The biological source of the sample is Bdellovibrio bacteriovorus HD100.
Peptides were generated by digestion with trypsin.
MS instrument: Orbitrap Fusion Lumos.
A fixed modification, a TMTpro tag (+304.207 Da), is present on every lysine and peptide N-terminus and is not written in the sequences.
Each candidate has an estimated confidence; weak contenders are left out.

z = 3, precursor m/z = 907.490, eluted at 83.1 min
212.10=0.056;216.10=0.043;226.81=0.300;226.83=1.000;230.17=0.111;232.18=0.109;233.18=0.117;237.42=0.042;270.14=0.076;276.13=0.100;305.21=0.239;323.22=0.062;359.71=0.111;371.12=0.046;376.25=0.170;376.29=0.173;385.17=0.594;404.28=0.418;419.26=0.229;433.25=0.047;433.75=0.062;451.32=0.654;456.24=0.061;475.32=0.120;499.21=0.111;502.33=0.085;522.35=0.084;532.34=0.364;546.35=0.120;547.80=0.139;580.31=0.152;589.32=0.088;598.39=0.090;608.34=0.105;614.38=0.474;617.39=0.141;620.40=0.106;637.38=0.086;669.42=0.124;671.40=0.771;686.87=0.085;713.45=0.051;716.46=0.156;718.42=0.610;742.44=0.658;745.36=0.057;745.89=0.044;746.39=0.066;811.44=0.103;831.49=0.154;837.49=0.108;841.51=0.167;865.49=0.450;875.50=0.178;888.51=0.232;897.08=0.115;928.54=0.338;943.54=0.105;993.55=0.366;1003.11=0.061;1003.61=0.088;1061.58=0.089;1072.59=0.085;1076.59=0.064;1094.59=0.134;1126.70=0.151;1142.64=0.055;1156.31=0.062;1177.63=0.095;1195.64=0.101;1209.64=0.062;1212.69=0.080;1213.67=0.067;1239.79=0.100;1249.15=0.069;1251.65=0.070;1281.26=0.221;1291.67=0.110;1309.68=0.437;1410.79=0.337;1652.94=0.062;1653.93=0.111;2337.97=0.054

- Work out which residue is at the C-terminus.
  The residue is lysine (K).

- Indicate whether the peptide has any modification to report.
  No reportable modification.

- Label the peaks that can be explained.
  y1 +K 451.32, y2 +Y 614.38, y3 +G 671.40, y4 +A 742.44, y5 +V 841.51, y6 +S 928.54, y8 +DV 1142.64, y9 +A 1213.67, b1 +N 419.26, b2 +I 532.34, b3 +W 718.42, b4 +F 865.49, b5 +Q 993.55, b6 +T 1094.59, b7 +T 1195.64, b8 +N 1309.68, b6-18 1076.59, b7-18 1177.63, b8-18 1291.67, a4 837.49, NP internal 212.10, TN internal 216.10, PTA internal 270.14, FQ internal 276.13, PTAD internal 385.17, tag ion 305.21

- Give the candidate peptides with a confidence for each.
  NIWFQTTNPTADVSVAGYK 0.99
Likely interfering peptide: AMTPVAWWM[Oxidation]LHEETVYK [z=3] - b3 608.34, y3 713.45, b6 875.50, y5 943.54, b7 1061.58, y6 1072.59, y7 1209.64